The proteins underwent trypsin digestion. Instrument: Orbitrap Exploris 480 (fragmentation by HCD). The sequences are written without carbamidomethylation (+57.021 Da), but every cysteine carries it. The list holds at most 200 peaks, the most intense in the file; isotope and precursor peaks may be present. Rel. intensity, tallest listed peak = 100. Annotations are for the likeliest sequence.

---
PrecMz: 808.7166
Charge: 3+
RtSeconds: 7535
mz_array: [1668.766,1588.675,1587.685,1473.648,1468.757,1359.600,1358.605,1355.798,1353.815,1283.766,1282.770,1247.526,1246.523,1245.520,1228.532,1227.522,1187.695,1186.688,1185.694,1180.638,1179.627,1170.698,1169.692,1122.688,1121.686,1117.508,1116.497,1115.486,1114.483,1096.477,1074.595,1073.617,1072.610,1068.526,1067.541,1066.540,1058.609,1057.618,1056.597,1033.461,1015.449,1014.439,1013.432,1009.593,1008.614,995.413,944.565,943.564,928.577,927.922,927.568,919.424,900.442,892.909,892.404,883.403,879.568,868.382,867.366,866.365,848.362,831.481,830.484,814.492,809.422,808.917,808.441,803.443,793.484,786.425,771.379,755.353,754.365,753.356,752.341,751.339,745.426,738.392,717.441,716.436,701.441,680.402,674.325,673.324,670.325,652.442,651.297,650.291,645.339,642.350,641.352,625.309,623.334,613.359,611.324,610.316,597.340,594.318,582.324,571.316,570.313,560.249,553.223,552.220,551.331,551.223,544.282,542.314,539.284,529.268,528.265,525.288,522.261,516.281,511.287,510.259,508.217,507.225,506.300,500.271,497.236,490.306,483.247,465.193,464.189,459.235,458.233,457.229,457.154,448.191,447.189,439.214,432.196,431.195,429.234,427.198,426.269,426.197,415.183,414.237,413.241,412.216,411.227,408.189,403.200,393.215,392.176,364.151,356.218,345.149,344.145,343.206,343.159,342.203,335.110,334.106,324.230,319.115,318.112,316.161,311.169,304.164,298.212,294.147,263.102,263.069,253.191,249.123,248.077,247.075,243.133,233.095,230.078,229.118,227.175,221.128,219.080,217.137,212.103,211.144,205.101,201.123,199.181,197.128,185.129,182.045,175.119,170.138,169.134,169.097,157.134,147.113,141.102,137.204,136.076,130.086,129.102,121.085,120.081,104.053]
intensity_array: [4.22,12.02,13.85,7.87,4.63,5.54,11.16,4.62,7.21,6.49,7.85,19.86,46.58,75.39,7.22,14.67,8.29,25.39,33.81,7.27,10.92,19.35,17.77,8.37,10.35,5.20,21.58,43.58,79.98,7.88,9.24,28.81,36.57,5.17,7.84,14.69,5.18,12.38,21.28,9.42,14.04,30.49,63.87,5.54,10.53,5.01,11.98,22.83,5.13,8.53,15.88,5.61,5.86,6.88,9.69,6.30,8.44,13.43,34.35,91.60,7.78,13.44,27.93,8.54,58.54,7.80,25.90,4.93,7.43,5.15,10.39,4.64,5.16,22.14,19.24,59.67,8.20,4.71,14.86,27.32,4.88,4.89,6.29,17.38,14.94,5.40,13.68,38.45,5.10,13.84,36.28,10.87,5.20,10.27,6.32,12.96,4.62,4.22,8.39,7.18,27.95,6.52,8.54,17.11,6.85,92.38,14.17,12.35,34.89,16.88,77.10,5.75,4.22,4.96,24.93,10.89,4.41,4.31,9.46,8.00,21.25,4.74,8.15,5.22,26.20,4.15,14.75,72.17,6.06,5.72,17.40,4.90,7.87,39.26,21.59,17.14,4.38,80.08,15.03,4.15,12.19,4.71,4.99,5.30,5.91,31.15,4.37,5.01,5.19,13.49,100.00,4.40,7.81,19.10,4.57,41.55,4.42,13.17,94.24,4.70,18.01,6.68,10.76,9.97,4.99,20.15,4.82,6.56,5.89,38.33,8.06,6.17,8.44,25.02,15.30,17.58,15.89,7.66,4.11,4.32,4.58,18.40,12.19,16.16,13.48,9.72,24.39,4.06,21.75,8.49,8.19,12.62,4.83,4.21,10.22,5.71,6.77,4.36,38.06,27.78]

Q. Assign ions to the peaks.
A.
y1: 175.119
y2: 304.164
y3: 464.189
y4: 551.223
y5: 650.291
y6: 751.339
y7: 866.365
y8: 1013.432
y8²⁺: 507.225
y9: 1114.483
y10: 1245.520
y11: 1358.605
y13: 1587.685
y15²⁺: 892.404
y16²⁺: 927.922
b2: 229.118
b3: 344.145
b4: 457.229
b5: 570.313
b6: 641.352
b10: 1066.540
b11: 1179.627
y7-H2O: 848.362
y9-H2O: 1096.477
y10-H2O: 1227.522
y15-H2O²⁺: 883.403
b4-H2O: 439.214
b6-H2O: 623.334
a2: 201.123
a4: 429.234
a5: 542.314
a6: 613.359
AP-CO internal: 141.102
LA-CO internal: 157.134
AP internal: 169.097
PV-CO internal: 169.134
LA internal: 185.129
PV internal: 197.128
LL-CO internal: 199.181
MT-CO internal: 205.101
TF-CO internal: 221.128
LL internal: 227.175
ND internal: 230.078
MT internal: 233.095
TF internal: 249.123
FD internal: 263.102
LLA internal: 298.212
PVN internal: 311.169
DLL internal: 342.203
NDI internal: 343.159
TFD internal: 364.151
DLLA internal: 413.241
PVND internal: 426.197
PVNDI internal: 539.284
PVNDIM internal: 670.325
imm M: 104.053
imm F: 120.081
imm F M+1: 121.085
PV-CO internal M+1: 170.138
DLL internal M+1: 343.206
b3 M+1: 345.149
PVND internal M+1: 427.198
b4 M+1: 458.233
b4 M+2: 459.235
y3 M+1: 465.193
b5 M+1: 571.316
b6 M+1: 642.350
y5 M+1: 651.297
y6 M+1: 752.341
y7 M+1: 867.366
y15²⁺ M+1: 892.909
y8 M+1: 1014.439
y8 M+2: 1015.449
b10 M+1: 1067.541
y9 M+1: 1115.486
y9 M+2: 1116.497
y9 M+3: 1117.508
b11 M+1: 1180.638
y10-H2O M+1: 1228.532
y10 M+1: 1246.523
y10 M+2: 1247.526
y11 M+1: 1359.600
y13 M+1: 1588.675

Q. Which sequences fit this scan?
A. IDDLLAPVNDIMTFDTVSCER
Confidence in the match: firm
Another precursor seems to contribute: DMALLEINPLIVM(ox)K (2+, m/z 808.44): y1 147.113, b2 247.075, y2 294.147, b3 318.112, y3 393.215, b4 431.195, y4 506.300, b5 544.282, b6 673.324, y6 716.436, y7 830.484, b8 900.442, y8 943.564, y9 1072.610, y10 1185.694